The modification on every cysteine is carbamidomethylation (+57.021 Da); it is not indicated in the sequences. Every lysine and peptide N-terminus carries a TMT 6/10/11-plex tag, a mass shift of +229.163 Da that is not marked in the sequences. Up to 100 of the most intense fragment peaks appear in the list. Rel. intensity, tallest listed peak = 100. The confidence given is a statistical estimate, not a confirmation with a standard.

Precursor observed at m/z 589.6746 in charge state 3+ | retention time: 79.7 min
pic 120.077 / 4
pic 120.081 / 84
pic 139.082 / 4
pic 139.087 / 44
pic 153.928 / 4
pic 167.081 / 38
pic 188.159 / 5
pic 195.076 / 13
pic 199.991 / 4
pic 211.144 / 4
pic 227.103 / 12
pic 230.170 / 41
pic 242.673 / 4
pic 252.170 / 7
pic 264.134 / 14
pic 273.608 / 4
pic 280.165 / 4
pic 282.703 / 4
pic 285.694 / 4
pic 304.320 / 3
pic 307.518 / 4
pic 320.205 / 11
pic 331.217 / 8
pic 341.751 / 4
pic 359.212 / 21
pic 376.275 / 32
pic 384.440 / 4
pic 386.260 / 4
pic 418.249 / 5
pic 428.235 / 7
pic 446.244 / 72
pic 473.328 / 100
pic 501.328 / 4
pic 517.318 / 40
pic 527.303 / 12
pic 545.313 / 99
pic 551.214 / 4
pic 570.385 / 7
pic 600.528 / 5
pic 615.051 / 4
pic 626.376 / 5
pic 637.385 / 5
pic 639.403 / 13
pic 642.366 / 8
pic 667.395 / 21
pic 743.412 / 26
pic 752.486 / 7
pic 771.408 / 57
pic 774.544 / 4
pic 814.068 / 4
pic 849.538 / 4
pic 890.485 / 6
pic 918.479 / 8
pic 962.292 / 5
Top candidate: ESVPEFPLS[Dehydrated]PPK [high]
PTMs: dehydration on S9
Monoisotopic mass: 1766.0020 Da
Precursor error: -0.0 ppm
Explained intensity: 86%
Source protein: Stathmin (STMN1, P16949)
Residues: 30-41
Fragment ions:
- 376.275: y1
- 473.328: y2
- 570.385: y3
- 285.694: y3 2+
- 639.403: y4
- 320.205: y4 2+
- 752.486: y5
- 849.538: y6
- 359.212: b1
- 446.244: b2
- 545.313: b3
- 642.366: b4
- 771.408: b5
- 918.479: b6
- 428.235: b2-H2O
- 527.303: b3-H2O
- 331.217: a1
- 418.249: a2
- 517.318: a3
- 743.412: a5
- 890.485: a6
- 139.087: internal S[Dehydrated]P-CO
- 167.081: internal S[Dehydrated]P
- 211.144: internal PL
- 227.103: internal PE
- 264.134: internal S[Dehydrated]PP
- 280.165: internal PLS[Dehydrated]
- 120.081: Imm-F
- 230.170: whole tag

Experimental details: The sample analysed here came from Homo sapiens. Experimental condition: material: biliary tract cancer cells; strain: KKU-213; time: 30 min; extract: Fe(III)-IMAC phosphopeptide enrichment. The protein sample was treated with trypsin for digestion. Which instrument? Q Exactive.